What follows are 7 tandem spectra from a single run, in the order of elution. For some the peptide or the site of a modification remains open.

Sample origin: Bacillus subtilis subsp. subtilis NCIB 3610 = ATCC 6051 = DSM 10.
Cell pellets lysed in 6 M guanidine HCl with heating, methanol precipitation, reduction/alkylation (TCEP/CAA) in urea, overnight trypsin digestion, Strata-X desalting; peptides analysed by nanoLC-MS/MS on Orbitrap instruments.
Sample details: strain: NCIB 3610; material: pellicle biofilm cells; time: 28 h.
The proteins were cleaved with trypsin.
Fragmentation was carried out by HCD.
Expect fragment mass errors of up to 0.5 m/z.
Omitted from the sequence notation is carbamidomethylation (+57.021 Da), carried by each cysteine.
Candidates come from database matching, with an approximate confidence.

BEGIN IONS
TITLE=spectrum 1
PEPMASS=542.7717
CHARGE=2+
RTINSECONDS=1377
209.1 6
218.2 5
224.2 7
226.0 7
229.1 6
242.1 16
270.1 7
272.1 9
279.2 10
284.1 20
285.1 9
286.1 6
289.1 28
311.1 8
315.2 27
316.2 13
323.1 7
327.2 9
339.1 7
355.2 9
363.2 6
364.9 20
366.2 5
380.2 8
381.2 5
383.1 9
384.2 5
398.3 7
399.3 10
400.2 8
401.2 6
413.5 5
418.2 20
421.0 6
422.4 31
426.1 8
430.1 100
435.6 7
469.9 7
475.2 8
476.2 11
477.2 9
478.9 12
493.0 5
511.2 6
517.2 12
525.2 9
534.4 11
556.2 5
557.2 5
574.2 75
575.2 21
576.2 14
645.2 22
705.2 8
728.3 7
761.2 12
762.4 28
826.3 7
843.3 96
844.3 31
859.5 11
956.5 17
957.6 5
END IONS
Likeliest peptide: GALDT(-18.01)AGVENR [0.60]; GALD(-18.01)TAGVENR [0.25]
What each peak is, assuming the first:
224.2 → b3-H2O
242.1 → b3
272.1 → y2-NH3
289.1 → y2
323.1 → y6++
339.1 → b4-H2O
364.9 → y7++
418.2 → y3
422.4 → y8++
478.9 → y9++
511.2 → b6
517.2 → y4
556.2 → y5-H2O
574.2 → y5
575.2 → y5 isotope
645.2 → y6
728.3 → y7
826.3 → y8-NH3
843.3 → y8
844.3 → y8 isotope
956.5 → y9
957.6 → y9 isotope

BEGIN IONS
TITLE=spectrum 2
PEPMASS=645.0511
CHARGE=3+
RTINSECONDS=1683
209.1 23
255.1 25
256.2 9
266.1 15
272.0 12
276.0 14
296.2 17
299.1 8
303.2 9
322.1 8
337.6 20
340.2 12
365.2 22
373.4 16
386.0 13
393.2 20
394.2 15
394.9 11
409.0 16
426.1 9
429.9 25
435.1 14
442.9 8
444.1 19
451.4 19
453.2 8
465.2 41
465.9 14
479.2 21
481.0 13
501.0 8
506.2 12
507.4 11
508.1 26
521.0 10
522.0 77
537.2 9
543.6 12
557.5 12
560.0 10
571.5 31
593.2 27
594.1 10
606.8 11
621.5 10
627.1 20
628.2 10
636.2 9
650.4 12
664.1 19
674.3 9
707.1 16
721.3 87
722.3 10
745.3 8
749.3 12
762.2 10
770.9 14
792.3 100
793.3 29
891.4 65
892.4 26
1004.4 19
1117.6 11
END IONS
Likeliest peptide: ALAHKPK(+70.04)LIVAGASAYPR [0.85]
What each peak is:
272.0 → y2
365.2 → a4
393.2 → b4
435.1 → y3
465.2 → b8++
506.2 → y4
522.0 → b9++
571.5 → b10++
593.2 → y5
594.1 → y5 isotope
606.8 → b11++
664.1 → y6
707.1 → y13++
721.3 → y7
722.3 → y7 isotope
770.9 → y14++
792.3 → y8
793.3 → y8 isotope
891.4 → y9
892.4 → y9 isotope
1004.4 → y10
1117.6 → y11

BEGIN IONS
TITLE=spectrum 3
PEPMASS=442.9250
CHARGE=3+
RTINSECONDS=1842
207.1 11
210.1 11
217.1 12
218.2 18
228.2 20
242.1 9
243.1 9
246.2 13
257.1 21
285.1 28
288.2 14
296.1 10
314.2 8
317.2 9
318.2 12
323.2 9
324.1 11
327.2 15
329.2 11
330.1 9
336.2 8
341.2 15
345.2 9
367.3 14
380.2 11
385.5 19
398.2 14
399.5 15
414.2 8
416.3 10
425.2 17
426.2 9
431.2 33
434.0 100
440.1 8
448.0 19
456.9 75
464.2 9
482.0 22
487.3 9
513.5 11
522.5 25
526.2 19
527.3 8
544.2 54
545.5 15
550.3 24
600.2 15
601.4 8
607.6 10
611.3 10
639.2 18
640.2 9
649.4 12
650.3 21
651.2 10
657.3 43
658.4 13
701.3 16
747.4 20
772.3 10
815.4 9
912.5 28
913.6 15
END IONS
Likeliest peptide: IGIMPGYIHK(+70.04)K [0.80]; IGIMPGYIHKK(+70.04) [0.10]
What each peak is, assuming the first:
285.1 → b6++
327.2 → y2-H2O
345.2 → y2
414.2 → b8-H2O++
456.9 → y7++
522.5 → y8++
607.6 → y10++
815.4 → y6
912.5 → y7
913.6 → y7 isotope

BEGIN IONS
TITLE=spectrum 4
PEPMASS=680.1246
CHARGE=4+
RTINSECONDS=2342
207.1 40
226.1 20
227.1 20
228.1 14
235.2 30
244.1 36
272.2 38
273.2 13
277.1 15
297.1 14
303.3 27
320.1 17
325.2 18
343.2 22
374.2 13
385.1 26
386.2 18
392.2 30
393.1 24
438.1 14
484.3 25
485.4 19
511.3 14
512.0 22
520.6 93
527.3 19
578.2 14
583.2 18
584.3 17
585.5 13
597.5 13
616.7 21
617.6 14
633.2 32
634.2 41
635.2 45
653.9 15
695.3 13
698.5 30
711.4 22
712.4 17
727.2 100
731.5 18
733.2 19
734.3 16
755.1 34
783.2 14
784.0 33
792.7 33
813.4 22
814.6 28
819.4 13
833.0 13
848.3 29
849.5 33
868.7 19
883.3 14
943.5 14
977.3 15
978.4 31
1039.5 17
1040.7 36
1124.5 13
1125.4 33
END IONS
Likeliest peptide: ENVLAGK(+70.04)TVAVIGYGSQGHAHALNLK [0.70]
What each peak is:
226.1 → b2-H2O
227.1 → b2-NH3
244.1 → b2
325.2 → b3-H2O
343.2 → b3
374.2 → y3
527.3 → b5
695.3 → y6
698.5 → y13++
727.2 → y14++
755.1 → y22+++
792.7 → y23+++
833.0 → y16++
868.7 → y17++
943.5 → y9-NH3

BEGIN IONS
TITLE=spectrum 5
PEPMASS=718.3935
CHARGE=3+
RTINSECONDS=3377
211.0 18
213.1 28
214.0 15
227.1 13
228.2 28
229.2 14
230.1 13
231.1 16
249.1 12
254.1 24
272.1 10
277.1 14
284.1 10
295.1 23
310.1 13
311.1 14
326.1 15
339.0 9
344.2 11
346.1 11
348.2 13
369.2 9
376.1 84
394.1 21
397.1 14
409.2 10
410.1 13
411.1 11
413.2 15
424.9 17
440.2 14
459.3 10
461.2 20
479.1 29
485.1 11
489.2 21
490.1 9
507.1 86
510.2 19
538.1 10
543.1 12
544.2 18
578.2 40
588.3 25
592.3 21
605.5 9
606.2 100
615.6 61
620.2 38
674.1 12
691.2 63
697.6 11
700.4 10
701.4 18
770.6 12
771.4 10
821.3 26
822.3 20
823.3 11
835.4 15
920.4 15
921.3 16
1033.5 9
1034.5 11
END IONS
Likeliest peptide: GTLNVEFYPVLVGSAFK(+70.04)NK [0.15]; GTLNVEFYPVLVGSAFKNK(+70.04) [0.15]
What each peak is, assuming the first:
254.1 → b3-H2O
272.1 → b3
369.2 → b4-NH3
459.3 → y3
606.2 → y4
615.6 → y11++
770.6 → y13++
821.3 → y7
920.4 → y8
1033.5 → y9

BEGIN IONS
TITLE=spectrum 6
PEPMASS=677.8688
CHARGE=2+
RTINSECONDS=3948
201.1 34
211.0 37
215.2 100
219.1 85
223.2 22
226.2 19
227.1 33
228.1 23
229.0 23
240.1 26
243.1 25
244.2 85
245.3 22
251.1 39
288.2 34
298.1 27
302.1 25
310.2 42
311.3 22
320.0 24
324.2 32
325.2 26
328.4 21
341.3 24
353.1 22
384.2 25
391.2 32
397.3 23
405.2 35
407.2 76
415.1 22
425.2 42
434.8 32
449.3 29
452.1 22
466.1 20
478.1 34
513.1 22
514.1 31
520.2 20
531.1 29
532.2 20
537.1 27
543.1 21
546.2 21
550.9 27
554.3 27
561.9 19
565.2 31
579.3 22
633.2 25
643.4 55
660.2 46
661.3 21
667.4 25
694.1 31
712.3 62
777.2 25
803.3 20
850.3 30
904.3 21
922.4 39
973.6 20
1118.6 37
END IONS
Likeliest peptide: YSLNSFPILTLS [0.99]
What each peak is:
219.1 → y2
223.2 → a2
251.1 → b2
302.1 → y3-H2O
478.1 → b4
546.2 → y5
565.2 → b5
643.4 → y6
712.3 → b6
922.4 → b8

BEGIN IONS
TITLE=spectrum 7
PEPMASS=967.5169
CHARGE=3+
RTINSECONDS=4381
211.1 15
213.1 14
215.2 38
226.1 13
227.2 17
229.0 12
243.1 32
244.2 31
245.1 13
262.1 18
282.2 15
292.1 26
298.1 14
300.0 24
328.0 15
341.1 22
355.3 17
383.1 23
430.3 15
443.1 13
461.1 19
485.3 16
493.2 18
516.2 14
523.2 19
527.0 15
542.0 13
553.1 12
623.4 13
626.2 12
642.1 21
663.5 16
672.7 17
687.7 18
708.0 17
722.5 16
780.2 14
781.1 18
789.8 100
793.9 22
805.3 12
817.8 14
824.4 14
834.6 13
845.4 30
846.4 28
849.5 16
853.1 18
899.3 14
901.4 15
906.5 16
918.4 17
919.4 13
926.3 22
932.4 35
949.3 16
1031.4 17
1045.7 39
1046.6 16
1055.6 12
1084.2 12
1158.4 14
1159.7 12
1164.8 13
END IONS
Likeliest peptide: no confident match